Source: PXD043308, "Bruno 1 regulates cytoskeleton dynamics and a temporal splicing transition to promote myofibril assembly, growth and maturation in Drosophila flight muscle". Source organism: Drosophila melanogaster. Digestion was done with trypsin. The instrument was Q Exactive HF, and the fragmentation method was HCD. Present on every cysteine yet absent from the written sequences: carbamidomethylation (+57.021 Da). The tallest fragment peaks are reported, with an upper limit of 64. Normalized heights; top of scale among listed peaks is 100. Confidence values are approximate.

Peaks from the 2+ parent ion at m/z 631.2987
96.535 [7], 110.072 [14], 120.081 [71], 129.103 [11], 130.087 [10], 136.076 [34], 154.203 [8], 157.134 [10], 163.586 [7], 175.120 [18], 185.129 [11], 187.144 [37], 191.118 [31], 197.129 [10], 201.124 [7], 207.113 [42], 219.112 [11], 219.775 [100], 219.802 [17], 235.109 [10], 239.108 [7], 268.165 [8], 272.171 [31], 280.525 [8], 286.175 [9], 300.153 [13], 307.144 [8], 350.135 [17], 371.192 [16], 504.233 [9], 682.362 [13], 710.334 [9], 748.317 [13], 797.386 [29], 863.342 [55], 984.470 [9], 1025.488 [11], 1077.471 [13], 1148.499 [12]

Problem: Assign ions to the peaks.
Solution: 175.120 y1 | 504.233 y4 | 748.317 y6 | 863.342 y7 | 1077.471 y9 | 1148.499 y10 | 185.129 b2 | 286.175 b3 | 268.165 b3-H2O | 157.134 a2

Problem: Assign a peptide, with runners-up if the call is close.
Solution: LATLDEDEAER (prob. 99%)

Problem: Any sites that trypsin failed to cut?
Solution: The peptide contains none.

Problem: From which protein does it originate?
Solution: RE01590p (Dmel\CG13126, Q9VL60), residues 119 to 129.

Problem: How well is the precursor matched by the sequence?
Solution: The calculated m/z equals 631.2990; accordingly, the error equals -0.4 ppm.